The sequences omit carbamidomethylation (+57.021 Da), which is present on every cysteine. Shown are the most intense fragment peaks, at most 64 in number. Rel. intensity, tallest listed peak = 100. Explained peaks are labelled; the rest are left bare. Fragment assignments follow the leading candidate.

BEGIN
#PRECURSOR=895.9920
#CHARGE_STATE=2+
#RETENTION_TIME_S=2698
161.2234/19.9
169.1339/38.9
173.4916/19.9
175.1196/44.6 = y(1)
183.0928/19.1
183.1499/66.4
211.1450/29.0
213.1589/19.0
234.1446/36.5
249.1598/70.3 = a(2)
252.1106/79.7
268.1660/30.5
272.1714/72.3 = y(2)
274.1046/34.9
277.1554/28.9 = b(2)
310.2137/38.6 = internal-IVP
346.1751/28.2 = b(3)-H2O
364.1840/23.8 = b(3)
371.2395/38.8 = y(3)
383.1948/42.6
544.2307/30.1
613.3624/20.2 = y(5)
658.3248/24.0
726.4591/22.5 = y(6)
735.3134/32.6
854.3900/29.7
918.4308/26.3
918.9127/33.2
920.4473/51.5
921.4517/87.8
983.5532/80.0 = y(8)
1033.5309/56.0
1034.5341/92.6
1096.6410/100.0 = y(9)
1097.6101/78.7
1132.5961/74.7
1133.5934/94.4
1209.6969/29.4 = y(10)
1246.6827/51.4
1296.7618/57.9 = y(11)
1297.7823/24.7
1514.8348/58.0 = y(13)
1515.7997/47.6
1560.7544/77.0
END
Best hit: YISMSILQEIEIVPR, confident, 99%
Chemical formula: C81H135N19O24S; Monoisotopic mass: 1789.9648 Da; Precursor error: +2.6 ppm; Bond coverage: 11 of 14
Likely co-fragmented peptide: TGDAAQIVIGAGINMAMR, 2+, precursor 894.96. Ions: 274.1046 (b(3)); 920.4473 (y(9)); 1033.5309 (y(10)); 1132.5961 (y(11))

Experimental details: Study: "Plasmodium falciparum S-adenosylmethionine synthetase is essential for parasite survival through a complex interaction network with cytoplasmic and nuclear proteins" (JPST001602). Conditions of this sample: organism: Plasmodium falciparum; strain: NF54; extract: streptavidin pull-down of biotinylated proteins; method: nanoLC-MS/MS Orbitrap Exploris 480 DDA positive mode. Enzyme: trypsin. Precursors were fragmented using HCD.